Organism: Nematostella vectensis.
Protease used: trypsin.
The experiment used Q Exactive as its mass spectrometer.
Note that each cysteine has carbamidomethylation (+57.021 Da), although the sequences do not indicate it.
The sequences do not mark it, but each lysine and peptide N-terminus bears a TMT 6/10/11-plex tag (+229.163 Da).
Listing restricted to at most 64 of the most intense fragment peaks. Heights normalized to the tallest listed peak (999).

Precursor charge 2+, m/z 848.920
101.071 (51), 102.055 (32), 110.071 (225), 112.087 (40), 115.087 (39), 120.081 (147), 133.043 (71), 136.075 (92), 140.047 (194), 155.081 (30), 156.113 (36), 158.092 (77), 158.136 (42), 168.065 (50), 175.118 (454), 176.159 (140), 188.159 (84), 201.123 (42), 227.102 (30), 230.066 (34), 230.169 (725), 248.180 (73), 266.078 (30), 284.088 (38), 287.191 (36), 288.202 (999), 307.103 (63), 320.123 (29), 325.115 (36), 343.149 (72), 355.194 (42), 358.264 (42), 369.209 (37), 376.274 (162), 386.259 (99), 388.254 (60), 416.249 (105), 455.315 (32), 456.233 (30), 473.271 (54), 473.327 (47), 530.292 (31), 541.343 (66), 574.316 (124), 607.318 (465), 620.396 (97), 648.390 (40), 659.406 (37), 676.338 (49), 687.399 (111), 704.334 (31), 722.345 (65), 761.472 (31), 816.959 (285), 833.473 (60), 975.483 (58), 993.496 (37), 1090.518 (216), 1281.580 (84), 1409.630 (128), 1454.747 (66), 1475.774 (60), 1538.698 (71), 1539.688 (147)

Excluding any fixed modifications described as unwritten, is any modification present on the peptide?
Yes, as follows: deamidation on N7.

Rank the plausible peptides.
WGTICQN[Deamidated]GFDLR 99%

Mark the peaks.
288.20 (y2) | 230.17 (tag ion) | 607.32 (y5) | 175.12 (y1) | 1090.52 (b7) | 120.08 (immonium F) | 1409.63 (b10) | 574.32 (b3) | 687.40 (b4) | 416.25 (b1) | 1281.58 (y11) | 158.09 (y1-17) | 133.04 (immonium C(cam)) | 722.35 (y6) | 388.25 (a1) | 975.48 (b6) | 473.27 (b2) | 101.07 (immonium Q) | 112.09 (immonium R-17) | 659.41 (a4) | 704.33 (y6-18) | 320.12 (int(N[Deamidated]GF))

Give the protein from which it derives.
SRCR domain-containing protein (NEMVEDRAFT_v1g85477, A7RL18), residues 135 to 146.

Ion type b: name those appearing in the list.
b1, b2, b3, b4, b6, b7 and b10.

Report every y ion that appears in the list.
y1, y2, y5, y6 and y11.